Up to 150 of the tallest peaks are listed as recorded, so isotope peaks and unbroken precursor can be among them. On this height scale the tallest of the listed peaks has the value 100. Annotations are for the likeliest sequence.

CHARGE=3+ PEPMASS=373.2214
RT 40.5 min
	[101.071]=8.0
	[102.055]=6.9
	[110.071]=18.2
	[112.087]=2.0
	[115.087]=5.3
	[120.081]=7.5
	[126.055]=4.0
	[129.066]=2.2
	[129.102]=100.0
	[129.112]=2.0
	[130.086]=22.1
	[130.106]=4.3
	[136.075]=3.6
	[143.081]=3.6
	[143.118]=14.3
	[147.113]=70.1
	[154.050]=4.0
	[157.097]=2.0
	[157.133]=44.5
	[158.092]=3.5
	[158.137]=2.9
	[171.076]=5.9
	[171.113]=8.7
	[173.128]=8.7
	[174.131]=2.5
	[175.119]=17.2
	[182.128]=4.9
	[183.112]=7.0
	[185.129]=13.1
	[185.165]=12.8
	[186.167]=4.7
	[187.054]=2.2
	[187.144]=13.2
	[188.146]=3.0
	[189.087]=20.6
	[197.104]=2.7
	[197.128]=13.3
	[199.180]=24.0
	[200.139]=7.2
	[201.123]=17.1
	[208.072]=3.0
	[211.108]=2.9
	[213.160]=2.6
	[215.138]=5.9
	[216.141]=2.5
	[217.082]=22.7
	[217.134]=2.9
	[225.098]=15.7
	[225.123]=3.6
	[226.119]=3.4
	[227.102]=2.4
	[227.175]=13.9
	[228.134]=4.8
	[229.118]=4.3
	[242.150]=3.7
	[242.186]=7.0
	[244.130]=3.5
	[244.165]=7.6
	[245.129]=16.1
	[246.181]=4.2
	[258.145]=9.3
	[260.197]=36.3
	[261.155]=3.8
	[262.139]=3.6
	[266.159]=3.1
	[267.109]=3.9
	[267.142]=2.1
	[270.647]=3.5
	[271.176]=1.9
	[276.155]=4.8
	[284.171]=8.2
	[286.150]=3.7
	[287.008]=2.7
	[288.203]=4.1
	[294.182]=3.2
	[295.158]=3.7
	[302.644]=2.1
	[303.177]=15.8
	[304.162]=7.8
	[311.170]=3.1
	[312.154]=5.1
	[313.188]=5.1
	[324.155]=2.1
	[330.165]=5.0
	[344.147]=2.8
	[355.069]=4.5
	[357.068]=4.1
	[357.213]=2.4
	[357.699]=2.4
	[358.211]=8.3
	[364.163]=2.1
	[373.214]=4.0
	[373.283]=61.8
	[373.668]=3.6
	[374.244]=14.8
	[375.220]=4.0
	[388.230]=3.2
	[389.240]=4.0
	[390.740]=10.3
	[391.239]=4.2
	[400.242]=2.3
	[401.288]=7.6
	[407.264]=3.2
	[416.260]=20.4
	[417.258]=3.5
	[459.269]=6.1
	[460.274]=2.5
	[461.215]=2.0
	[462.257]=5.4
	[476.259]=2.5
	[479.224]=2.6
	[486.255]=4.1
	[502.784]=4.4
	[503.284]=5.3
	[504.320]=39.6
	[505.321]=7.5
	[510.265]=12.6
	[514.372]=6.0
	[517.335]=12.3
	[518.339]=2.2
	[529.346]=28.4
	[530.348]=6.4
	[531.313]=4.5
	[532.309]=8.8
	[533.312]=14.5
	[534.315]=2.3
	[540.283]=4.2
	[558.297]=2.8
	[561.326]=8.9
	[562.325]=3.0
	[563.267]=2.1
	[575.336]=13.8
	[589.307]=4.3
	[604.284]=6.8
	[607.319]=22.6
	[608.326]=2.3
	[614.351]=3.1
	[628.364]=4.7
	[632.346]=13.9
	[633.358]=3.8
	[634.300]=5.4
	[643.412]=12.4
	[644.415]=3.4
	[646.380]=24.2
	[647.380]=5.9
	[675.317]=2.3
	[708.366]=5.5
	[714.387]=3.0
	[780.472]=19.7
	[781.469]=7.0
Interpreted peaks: 175.119: y1, 288.203: y2, 401.288: y3, 514.372: y4, 643.412: y5, 780.472: y6, 390.740: y6++, 459.269: y7++, 502.784: y8++, 201.123: b2, 604.284: b5, 302.644: b5++, 158.092: y1-NH3, 271.176: y2-NH3, 183.112: b2-H2O, 229.118: b4-H2O++, 173.128: a2, 102.055: immonium E, 110.071: immonium H, 112.087: immonium R-NH3, 174.131: a2 M+1, 391.239: y6++ M+1, 503.284: y8++ M+1, 644.415: y5 M+1, 781.469: y6 M+1
Interpretation: LSHHEILLR [high, 90%]
Modified residues: none
Elemental formula: C50H84N16O13
Calculated mass: 1116.6404 Da
Precursor mass error: +1.8 ppm
Matched intensity: 14%
Cleavages seen: 8 of 8
Peptide ends: one end was not made by the enzyme

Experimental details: enzyme=trypsin. Ions fragmented via HCD.